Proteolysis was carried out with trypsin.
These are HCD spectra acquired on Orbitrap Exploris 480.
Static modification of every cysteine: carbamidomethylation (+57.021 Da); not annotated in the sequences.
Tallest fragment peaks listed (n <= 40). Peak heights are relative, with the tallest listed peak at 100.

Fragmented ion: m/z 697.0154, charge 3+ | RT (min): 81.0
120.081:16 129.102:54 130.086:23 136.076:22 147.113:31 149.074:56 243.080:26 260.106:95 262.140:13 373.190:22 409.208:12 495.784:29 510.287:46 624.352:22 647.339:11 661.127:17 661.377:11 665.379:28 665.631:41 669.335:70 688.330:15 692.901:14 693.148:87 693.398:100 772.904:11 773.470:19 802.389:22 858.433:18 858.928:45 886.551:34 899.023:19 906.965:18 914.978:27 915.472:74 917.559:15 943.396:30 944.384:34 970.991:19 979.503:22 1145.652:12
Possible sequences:
- MQILVERFKPYCN[Deamidated]FDK, 0.90
Mods: deamidation on N13; Elemental formula: C95H145N23O26S2; Backbone bonds with an ion: 9 of 15; Neutral mass: 2088.024 Da
Fragment annotation: immonium F 120.081, y1-H2O 129.102, y1-NH3 130.086, immonium Y 136.076, y1 147.113, b2-NH3 243.080, b2 260.106, y2 262.140, b3 373.190, y3 409.208, y10(2+) 688.330, y12(2+) 802.389, y13(2+) 858.928, y14-NH3(2+) 906.965, y14(2+) 915.472, y7 944.384, y15-NH3(2+) 970.991, y15(2+) 979.503, b9 1145.652